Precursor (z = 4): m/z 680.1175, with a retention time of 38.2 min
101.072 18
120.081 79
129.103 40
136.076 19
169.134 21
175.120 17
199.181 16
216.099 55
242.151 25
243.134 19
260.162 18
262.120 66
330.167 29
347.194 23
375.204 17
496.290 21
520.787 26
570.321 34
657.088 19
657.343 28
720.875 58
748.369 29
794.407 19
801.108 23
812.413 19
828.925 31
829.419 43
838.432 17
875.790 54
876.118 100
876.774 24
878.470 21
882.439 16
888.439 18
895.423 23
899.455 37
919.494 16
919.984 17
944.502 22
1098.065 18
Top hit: REPLPPHNVVWDFSVEELQQAKV
Confidence: probable
Mods: none | Error: +16.0 ppm | Backbone bonds with an ion: 6 of 22 | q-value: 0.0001 | Neutral mass: 2716.441 Da | Order taken from the database: R1-L4, P5-V9, W11-D12, S14-V15, E16-V23
Annotation: 101.072 (imm Q); 120.081 (imm F); 496.290 (b_4); 520.787 (b_9++); 570.321 (b_10++); 720.875 (b_12++); 794.407 (b_13++); 828.925 (b_14-H2O++); 829.419 (b_14-NH3++); 944.502 (y_8)

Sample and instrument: Organisms in this study: Nitratidesulfovibrio vulgaris str. Hildenborough and Methanococcus maripaludis S2. The peptides result from digestion with trypsin. Instrument: Orbitrap Exploris 480; fragmentation: HCD.